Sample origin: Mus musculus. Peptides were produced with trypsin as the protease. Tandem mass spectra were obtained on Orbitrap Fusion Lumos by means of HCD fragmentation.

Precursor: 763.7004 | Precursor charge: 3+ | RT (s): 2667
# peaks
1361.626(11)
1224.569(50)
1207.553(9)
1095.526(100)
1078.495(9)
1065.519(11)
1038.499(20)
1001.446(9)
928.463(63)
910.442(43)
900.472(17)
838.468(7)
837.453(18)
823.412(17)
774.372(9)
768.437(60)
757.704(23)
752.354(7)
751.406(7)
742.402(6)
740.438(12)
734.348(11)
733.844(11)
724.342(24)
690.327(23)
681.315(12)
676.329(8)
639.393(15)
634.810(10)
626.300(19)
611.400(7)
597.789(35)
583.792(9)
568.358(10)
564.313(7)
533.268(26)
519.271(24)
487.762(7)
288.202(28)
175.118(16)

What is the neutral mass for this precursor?
Using (m/z − 1.00728) × 3, the mass is 2288.079 Da.

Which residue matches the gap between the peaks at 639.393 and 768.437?
The step is 129.044; glutamate (E) has residue mass 129.043 and matches it.

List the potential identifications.
RLLANAEC[+57.0215]HEGQSVC[+57.0215]FEIR
Est. probability: 0.99

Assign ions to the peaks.
mz,ion
1095.53,y9+
928.46,b8+
768.44,b7+
1224.57,y10+
910.44,y7+
597.79,b10++
288.20,y2+
533.27,b9++
724.34,y5+
757.70,precursor-H2O+++
690.33,b12++
1038.50,y8+
626.30,b11++
900.47,a8+
823.41,y6+
175.12,y1+
639.39,b6+
740.44,a7+
681.32,y11++
1065.52,b9+
1361.63,y11+
734.35,b13++ M+1
733.84,b13++
568.36,b5+
1001.45,b17++
1078.50,y9-NH3+
774.37,b14-H2O++
1207.55,y10-NH3+
751.41,b7-NH3+
611.40,a6+
564.31,y4+